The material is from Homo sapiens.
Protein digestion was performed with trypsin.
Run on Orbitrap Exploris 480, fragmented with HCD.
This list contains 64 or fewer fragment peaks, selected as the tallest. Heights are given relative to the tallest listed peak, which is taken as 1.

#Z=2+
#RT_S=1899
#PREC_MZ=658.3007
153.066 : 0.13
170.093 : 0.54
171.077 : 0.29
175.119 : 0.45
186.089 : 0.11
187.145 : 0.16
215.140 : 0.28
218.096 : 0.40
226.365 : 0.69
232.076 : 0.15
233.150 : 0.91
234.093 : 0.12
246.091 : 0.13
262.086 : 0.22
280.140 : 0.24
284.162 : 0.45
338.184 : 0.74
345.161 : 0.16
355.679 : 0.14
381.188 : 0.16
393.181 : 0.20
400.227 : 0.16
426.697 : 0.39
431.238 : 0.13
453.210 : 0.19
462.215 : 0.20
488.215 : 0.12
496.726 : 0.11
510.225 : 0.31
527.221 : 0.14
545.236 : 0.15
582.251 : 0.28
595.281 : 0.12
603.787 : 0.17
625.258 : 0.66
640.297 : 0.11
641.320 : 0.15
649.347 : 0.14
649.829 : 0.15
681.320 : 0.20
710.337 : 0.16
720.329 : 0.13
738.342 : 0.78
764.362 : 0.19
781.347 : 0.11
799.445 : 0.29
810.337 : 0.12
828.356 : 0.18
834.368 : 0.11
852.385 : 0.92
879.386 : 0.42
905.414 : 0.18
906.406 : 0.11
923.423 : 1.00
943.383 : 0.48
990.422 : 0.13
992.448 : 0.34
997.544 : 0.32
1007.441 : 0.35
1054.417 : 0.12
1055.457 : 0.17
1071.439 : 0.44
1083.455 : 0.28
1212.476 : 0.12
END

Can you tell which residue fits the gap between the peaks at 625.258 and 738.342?
Gap of 113.084 observed, consistent with residue mass 113.084 for leucine or isoleucine (L/I).

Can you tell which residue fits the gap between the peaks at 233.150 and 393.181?
Gap of 160.031 observed, consistent with residue mass 160.031 for cysteine (C) with carbamidomethylation.

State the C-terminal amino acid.
It is leucine or isoleucine (L/I).

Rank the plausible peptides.
1. AAHTEDINAC(+57.02)TL | confident, 99%

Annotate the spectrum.
215.140: y2-H2O; 233.150: y2; 280.140: b3; 381.188: b4; 393.181: y3; 426.697: b8 2+; 453.210: b9-H2O 2+; 462.215: b9 2+; 625.258: b6; 720.329: b7-H2O; 738.342: b7; 834.368: b8-H2O; 852.385: b8; 905.414: b9-H2O; 923.423: b9; 1055.457: a10; 1083.455: b10

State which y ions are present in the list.
y2 and y3.

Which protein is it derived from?
RAF proto-oncogene serine/threonine-protein kinase (RAF1, P04049), residues 628 to 639.